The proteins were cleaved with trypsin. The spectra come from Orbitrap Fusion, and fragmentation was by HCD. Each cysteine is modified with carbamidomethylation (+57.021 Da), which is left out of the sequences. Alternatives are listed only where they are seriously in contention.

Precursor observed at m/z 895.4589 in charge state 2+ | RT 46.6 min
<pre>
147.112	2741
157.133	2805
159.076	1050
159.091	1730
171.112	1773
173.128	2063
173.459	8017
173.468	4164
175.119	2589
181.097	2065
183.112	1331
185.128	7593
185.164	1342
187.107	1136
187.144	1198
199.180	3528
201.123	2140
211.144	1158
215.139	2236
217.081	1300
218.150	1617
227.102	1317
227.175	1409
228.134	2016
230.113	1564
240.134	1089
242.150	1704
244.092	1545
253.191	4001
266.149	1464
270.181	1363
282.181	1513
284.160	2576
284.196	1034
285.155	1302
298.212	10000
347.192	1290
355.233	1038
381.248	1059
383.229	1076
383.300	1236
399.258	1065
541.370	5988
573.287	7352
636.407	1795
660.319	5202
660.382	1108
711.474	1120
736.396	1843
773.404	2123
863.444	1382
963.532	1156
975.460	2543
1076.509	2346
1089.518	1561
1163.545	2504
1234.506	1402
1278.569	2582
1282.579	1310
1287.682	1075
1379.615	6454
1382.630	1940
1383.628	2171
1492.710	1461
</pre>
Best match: IALITDSTSDISPEEAK, probability 99%
Monoisotopic mass: 1788.8993 Da | Precursor mass error: +2.2 ppm | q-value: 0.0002 | Order not shown by the fragments: I1-A2, S9-D10, P13-E14
Marked peaks:
y1	147.112
a2	157.133
b2	185.128
int. IT-28	187.144
int. LI-28	199.180
y2-17	201.123
int. IT	215.139
int. TD	217.081
y2	218.150
int. PE	227.102
int. LI	227.175
b3	298.212
y3	347.192
int. ALIT	399.258
y5	573.287
y6	660.319
y7	773.404
y9	975.460
y10	1076.509
y11	1163.545
y12	1278.569
y13	1379.615
y14	1492.710